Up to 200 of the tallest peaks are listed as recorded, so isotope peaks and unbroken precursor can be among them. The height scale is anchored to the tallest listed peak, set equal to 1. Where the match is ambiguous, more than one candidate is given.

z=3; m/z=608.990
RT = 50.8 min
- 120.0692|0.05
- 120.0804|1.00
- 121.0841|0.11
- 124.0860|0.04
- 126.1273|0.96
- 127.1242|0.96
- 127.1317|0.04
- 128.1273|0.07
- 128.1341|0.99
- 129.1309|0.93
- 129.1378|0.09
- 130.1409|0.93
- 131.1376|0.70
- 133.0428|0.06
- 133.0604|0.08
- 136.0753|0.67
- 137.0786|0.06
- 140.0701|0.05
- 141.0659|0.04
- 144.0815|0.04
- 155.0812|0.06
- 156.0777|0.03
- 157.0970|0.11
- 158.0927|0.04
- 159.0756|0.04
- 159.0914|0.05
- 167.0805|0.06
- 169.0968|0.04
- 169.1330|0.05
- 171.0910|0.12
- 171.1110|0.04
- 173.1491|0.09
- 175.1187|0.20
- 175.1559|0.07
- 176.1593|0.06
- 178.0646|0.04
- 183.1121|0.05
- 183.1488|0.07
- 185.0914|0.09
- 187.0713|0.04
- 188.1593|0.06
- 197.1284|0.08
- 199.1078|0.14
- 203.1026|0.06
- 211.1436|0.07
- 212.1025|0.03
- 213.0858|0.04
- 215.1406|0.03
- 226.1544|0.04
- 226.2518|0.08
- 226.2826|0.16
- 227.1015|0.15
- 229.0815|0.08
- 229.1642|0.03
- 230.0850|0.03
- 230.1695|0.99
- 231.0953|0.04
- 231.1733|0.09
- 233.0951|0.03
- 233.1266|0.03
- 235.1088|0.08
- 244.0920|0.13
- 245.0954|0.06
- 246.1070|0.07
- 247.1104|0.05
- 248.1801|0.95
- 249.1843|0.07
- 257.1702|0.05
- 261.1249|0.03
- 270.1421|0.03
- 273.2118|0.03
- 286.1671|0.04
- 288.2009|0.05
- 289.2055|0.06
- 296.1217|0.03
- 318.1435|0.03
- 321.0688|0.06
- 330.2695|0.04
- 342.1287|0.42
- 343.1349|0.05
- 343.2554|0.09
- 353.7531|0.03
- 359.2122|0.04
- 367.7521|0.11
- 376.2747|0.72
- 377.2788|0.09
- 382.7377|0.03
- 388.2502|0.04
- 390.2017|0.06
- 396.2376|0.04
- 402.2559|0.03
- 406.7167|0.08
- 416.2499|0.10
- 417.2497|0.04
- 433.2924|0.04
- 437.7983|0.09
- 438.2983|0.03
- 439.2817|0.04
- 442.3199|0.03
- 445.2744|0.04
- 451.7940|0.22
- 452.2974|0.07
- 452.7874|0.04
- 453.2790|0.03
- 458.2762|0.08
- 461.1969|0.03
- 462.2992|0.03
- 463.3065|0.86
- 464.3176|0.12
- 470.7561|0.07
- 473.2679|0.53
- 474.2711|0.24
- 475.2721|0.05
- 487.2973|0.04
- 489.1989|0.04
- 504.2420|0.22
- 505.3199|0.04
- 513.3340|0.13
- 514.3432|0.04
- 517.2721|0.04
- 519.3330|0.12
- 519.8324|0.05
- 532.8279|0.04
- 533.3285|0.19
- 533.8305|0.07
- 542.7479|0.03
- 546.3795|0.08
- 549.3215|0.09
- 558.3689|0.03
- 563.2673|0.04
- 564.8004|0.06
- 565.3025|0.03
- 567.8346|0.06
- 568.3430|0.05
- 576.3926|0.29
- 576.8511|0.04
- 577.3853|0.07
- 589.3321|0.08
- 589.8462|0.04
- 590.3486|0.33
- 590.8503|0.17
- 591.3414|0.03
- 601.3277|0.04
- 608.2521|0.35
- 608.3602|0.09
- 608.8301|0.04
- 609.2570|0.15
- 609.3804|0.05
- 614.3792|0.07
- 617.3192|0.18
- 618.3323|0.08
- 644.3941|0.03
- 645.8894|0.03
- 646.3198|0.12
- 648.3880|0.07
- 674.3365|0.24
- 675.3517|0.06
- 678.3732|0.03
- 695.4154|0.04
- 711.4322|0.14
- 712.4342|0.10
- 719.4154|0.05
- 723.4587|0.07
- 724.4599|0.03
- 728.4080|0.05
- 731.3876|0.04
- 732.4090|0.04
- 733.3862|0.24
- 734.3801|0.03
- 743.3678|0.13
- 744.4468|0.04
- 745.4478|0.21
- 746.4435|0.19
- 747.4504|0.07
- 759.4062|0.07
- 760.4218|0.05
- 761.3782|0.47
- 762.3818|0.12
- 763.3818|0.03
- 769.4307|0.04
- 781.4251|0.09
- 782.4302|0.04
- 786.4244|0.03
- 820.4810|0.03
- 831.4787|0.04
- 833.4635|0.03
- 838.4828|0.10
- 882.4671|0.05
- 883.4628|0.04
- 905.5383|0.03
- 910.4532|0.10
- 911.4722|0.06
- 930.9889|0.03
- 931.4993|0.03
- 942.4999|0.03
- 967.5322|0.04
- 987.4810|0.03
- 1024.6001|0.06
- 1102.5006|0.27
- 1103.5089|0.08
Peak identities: y1 +K[+229.1629] 376.2747; y2 +S 463.3065; y3 +L 576.3926; y4 +F 723.4587; y5 +D 838.4828; y6 +E 967.5322; b1 +[+229.1629]-C[+57.0215] 390.2017; b2 +N 504.2420; b3 +L 617.3192; b5 +GS 761.3782; b7 +PE 987.4810; b8 +D 1102.5006; y5-H2O 820.4810; b5-H2O 743.3678; a3 589.3321; a5 733.3862; int. PED 342.1287; int. PEDF 489.1989; Imm-F 120.0804; Imm-C(cam) 133.0428; whole tag 230.1695; reporter 126.1273; reporter 127.1242; reporter 127.1317; reporter 128.1273; reporter 128.1341; reporter 129.1309; reporter 129.1378; reporter 130.1409; reporter 131.1376; Imm-F M+1 121.0841; whole tag M+1 231.1733; int. PED M+1 343.1349; y1 M+1 377.2788; y4 M+1 724.4599; b5 M+1 762.3818; b5 M+2 763.3818; b8 M+1 1103.5089
Interpretation: [+229.1629]-C[+57.0215]NLGSPEDFLSK[+229.1629]
Assignment confidence: 99%
Other candidates: none
Chemical formula: C74[13C]8H131N17[15N]2O25S; Matched intensity: 49%; Bond coverage: 10 of 11; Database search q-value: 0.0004; Protein match: ATP-dependent RNA helicase DHX29 (DHX29, Q7Z478); Position in protein: 1025-1036; Protein's organism: Homo sapiens; Neutral mass: 1823.948 Da

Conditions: The sample was sourced from Homo sapiens. Experimental condition: strain: SaOS-2; material: osteosarcoma cells; tmt mix: MST4 overexpression and empty vector control, three replicates each. The protease used was trypsin. The spectra come from Orbitrap Fusion, and fragmentation was by HCD.